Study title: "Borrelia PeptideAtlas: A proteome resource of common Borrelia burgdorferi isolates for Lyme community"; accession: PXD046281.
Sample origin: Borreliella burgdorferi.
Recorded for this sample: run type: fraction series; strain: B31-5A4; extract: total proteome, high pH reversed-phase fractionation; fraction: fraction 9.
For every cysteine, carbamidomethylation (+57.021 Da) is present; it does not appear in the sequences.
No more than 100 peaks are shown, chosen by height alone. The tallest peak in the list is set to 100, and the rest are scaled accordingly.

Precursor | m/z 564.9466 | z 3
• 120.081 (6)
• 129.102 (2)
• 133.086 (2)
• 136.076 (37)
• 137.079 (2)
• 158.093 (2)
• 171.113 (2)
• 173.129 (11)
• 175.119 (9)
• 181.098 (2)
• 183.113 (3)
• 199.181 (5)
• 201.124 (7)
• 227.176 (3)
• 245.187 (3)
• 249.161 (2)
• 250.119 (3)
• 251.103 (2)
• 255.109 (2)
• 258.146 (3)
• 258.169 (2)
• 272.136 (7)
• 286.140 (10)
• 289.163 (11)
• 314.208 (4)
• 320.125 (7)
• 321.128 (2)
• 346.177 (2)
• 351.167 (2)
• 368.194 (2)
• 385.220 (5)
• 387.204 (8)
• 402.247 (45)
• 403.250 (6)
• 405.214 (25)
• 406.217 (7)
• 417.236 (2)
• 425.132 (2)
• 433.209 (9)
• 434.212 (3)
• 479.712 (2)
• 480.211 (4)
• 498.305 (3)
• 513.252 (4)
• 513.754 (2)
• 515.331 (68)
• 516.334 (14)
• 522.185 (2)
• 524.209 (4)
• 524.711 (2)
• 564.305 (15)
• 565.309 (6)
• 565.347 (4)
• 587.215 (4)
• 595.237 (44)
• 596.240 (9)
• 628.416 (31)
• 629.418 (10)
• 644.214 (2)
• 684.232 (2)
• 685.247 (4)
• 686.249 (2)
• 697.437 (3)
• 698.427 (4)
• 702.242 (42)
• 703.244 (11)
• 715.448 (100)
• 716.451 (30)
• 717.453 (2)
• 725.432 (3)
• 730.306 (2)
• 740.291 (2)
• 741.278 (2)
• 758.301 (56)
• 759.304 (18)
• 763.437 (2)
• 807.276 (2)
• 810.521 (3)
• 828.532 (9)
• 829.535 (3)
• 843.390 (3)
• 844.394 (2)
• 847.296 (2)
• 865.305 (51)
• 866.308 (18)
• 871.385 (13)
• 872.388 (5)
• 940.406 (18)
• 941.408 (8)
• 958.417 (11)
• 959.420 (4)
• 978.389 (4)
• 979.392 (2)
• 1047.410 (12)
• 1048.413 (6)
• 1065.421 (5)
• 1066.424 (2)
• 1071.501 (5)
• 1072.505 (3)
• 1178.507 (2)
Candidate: none found